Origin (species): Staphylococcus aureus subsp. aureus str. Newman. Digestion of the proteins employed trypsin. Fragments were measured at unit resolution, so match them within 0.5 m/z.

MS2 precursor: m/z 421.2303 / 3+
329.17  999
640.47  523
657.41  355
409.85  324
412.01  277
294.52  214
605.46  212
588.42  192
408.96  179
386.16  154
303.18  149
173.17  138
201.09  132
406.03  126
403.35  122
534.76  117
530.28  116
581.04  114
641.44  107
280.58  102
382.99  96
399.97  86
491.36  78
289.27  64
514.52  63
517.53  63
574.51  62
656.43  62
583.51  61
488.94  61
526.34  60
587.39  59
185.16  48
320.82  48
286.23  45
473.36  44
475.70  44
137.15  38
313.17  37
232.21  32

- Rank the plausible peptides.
  GK(+8.01)SPLNPNNFR(+10.01) (99%)

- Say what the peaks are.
  185.16 y1; 294.52 b6-H2O²⁺; 303.18 b6²⁺; 329.17 y5²⁺; 386.16 y6²⁺; 399.97 b8-H2O²⁺; 408.96 b8²⁺; 473.36 b5-H2O; 534.76 y9²⁺; 587.39 b6-H2O; 605.46 b6; 657.41 y5

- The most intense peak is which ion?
  At m/z 329.17 the ion is y5²⁺, which denotes the last 5 residues (PNNFR), charge 2+.

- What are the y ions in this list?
  y1, y5, y6 and y9.

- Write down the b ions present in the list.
  b6 and b8.

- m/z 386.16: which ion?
  The identity of the m/z 386.16 peak is y6²⁺: the last 6 residues (NPNNFR), charge 2+.